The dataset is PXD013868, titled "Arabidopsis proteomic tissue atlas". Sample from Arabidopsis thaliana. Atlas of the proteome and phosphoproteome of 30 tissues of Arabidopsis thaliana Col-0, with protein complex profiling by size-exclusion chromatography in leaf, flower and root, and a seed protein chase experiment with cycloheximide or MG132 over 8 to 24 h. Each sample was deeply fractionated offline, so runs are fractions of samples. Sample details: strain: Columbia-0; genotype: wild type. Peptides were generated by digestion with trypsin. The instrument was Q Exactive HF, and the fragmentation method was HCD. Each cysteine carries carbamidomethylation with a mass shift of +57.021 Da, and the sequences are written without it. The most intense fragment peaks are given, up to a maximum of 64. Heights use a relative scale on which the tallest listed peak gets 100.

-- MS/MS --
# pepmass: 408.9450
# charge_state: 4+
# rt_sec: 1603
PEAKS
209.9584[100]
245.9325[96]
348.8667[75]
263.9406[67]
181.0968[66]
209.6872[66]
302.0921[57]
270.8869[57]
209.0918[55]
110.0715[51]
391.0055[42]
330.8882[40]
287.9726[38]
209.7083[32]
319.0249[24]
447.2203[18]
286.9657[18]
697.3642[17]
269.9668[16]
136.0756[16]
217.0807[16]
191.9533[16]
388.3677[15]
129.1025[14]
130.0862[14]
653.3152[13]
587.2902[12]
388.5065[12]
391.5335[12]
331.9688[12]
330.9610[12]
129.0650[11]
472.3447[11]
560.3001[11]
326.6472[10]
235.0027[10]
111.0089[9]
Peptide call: EPTDEQHVHIGNEK
Est. probability: 90%
Other contenders: none in contention
Calculated mass: 1631.7540 Da
Precursor error: -1.9 ppm
Share of listed intensity explained: 18%
Backbone bonds with an ion: 4 of 13
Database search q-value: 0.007
Order not fixed by the main ion series: E1-T3, D4-V8, G11-K14
Identified fragments: 110.0715 (imm(H)); 129.1025 (y1-H2O); 130.0862 (y1-NH3); 209.0918 (b2-H2O); 447.2203 (y4); 560.3001 (y5); 587.2902 (y10-NH3++); 653.3152 (y11++); 697.3642 (y6)